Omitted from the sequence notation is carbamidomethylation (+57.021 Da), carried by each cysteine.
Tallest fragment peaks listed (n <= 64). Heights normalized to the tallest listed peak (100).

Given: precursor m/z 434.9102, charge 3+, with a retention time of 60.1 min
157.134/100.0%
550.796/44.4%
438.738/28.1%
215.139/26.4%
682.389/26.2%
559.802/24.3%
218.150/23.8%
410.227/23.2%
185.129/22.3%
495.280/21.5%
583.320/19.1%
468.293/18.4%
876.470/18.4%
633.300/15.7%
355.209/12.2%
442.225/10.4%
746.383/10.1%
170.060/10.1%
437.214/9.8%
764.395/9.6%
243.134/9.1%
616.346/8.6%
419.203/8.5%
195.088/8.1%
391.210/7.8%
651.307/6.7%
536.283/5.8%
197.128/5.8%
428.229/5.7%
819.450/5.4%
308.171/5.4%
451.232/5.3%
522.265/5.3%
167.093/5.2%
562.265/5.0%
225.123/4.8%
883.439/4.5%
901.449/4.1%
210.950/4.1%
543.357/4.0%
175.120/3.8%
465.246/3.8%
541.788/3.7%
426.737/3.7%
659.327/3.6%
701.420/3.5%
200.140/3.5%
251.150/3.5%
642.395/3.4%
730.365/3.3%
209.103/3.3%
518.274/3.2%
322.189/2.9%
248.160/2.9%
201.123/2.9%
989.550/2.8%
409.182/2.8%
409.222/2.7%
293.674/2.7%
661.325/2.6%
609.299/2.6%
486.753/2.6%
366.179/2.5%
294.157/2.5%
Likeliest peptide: ALELGHVDIHAK (99%)
Formula: C58H95N17O17
Calculated mass: 1301.7092 Da
Precursor mass error: -0.3 ppm
Share of listed intensity explained: 74%
Bond coverage: 10 of 11
Neutral mass: 1301.709 Da
Stretches of unproven order: A11-K12
Annotated peaks: a2 = 157.134; internal-GH-28 = 167.093; b2 = 185.129; internal-GH = 195.088; y2-18 = 200.140; y2-17 = 201.123; internal-HA = 209.103; internal-LE-28 = 215.139; y2 = 218.150; internal-LE-18 = 225.123; internal-LE = 243.134; internal-IH = 251.150; internal-GHV = 294.157; internal-LGH = 308.171; internal-IHA = 322.189; y3 = 355.209; internal-DIH = 366.179; internal-GHVD = 409.182; y7^2+ = 410.227; internal-ELGH = 437.214; y8^2+ = 438.738; internal-HVDI = 465.246; y4 = 468.293; y9^2+ = 495.280; y10-18^2+ = 550.796; y10^2+ = 559.802; y5 = 583.320; y11^2+ = 616.346; y6 = 682.389; y7 = 819.450; y8 = 876.470; y9 = 989.550

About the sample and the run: Taxonomy: Aquifex aeolicus. Sample details: strain: VF5; material: cells; medium: SME mineral medium with H2/CO2 and thiosulfate; time: late exponential phase; extract: soluble fraction. Protease for the digest: trypsin. Instrument: Q Exactive; fragmentation: HCD.